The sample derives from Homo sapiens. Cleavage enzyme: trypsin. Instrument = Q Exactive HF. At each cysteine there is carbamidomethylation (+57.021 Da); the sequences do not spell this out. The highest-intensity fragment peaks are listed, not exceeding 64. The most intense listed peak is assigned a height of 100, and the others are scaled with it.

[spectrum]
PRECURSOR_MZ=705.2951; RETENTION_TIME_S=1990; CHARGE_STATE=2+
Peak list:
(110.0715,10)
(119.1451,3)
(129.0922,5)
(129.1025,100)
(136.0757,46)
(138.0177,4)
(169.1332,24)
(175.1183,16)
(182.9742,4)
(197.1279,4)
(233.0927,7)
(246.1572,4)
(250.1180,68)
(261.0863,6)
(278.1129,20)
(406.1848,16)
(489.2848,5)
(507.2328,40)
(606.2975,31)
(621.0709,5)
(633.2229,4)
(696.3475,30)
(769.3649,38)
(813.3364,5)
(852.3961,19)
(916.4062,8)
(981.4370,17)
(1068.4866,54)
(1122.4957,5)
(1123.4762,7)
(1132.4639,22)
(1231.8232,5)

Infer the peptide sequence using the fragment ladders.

Precursor m/z 705.2951 at 2+ works out to 1408.576 Da neutral mass.

We read the y series from the C-terminus, starting from water plus a proton (19.018):
y1 175.1183: +156.1005 = R
y2 246.1572: +71.0389 = A
y3 406.1848: +160.0276 = C(+57.02)
y4 507.2328: +101.0480 = T
y5 606.2975: +99.0647 = V
y6 769.3649: +163.0674 = Y
y7 916.4062: +147.0413 = M(+15.99)
y9 1132.4639: +216.0577 = possibly D + T, or E + S (order not shown)
Interval from the last y ion to the full peptide (MH+): 277.12 = possibly N + Y (order not shown)

These singly charged ions give only part of the sequence: <gap 277.12><gap 216.0577>M[Oxidation]YVTCAR.

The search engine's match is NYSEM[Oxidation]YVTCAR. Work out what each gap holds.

- NY: calculated 277.106, observed 277.12
- SE: calculated 216.075, observed 216.0577
The peptide's calculated mass is 1408.575 Da.

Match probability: 0.99
Identified fragments: immonium Y (136.0757); y1 (175.1183); y2 (246.1572); a2 (250.1180); b2-NH3 (261.0863); b2 (278.1129); y3 (406.1848); y4 (507.2328); y5 (606.2975); y6 (769.3649); y7-CH4SO (852.3961); y7 (916.4062); y8-CH4SO (981.4370); y9 (1132.4639)